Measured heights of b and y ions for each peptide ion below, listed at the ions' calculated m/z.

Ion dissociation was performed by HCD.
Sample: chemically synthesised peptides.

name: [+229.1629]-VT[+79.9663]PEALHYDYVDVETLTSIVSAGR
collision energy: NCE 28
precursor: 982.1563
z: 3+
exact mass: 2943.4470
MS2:
232.140 (10) (y2)
329.239 (9) (b1)
390.210 (36) (y4)
489.278 (33) (y5)
510.253 (53) (b2)
529.268 (62) (b7 2+)
602.362 (18) (y6)
610.799 (38) (b8 2+)
668.313 (96) (b9 2+)
689.394 (33) (y7)
736.348 (25) (b4)
749.844 (94) (b10 2+)
790.442 (66) (y8)
799.379 (87) (b11 2+)
807.385 (13) (b5)
856.892 (100) (b12 2+)
903.526 (37) (y9)
906.426 (49) (b13 2+)
920.469 (42) (b6)
970.948 (64) (b14 2+)
1004.573 (58) (y10)
1021.471 (12) (b15 2+)
1078.014 (15) (b16 2+)
1133.616 (69) (y11)
1218.108 (27) (y22 2+)
1232.684 (31) (y12)
1347.711 (65) (y13)
1446.780 (24) (y14)
1609.843 (16) (y15)

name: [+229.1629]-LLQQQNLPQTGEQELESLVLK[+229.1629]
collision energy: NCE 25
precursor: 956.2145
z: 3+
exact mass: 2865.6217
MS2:
376.276 (41) (y1)
489.360 (56) (y2)
584.397 (4) (b3)
588.428 (44) (y3)
701.512 (11) (y4)
712.456 (4) (b4)
788.544 (22) (y5)
840.514 (4) (b5)
900.501 (30) (y14 2+)
917.587 (19) (y6)
954.557 (15) (b6)
1030.671 (7) (y7)
1067.641 (100) (b7)
1159.714 (4) (y8)
1292.752 (11) (b9)
1393.800 (7) (b10)
1579.864 (7) (b12)

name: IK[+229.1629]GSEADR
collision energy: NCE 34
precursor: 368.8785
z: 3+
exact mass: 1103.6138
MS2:
175.119 (100) (y1)
236.178 (3) (b2 2+)
289.132 (1) (y5 2+)
290.146 (11) (y2)
361.183 (58) (y3)
471.349 (10) (b2)
490.226 (37) (y4)
496.272 (84) (y7 2+)
528.371 (3) (b3)
577.258 (10) (y5)
634.279 (50) (y6)

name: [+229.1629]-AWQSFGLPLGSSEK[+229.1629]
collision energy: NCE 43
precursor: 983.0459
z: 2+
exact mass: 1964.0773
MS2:
301.207 (100) (b1)
376.276 (36) (y1)
487.287 (34) (b2)
505.318 (9) (y2)
592.350 (9) (y3)
615.345 (27) (b3)
679.382 (6) (y4)
702.377 (19) (b4)
736.404 (14) (y5)
849.446 (11) (b5)
906.467 (25) (b6)
946.541 (24) (y7)
1019.551 (6) (b7)
1059.625 (1) (y8)
1116.646 (2) (y9)

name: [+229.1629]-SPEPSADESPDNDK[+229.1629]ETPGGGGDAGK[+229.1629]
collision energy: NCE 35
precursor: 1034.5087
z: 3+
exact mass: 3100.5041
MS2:
317.202 (89) (b1)
376.276 (14) (y1)
433.297 (18) (y2)
472.754 (7) (y9 2+)
504.334 (86) (y3)
543.298 (68) (b3)
619.361 (7) (y4)
676.383 (7) (y5)
727.382 (7) (b5)
733.404 (7) (y6)
766.428 (50) (y12 2+)
790.426 (14) (y7)
798.419 (7) (b6)
823.941 (4) (y13 2+)
847.447 (18) (y8)
880.963 (29) (y14 2+)
913.446 (39) (b7)
944.500 (100) (y9)
964.468 (7) (b14 2+)
987.002 (14) (y16 2+)
1030.518 (21) (y17 2+)
1042.489 (18) (b8)
1045.548 (21) (y10)
1079.513 (7) (b16 2+)
1095.040 (14) (y18 2+)
1129.521 (14) (b9)
1174.590 (11) (y11)
1188.072 (7) (y20 2+)
1280.114 (7) (y22 2+)
1299.596 (4) (b22 2+)
1341.601 (18) (b11)
1570.671 (7) (b13)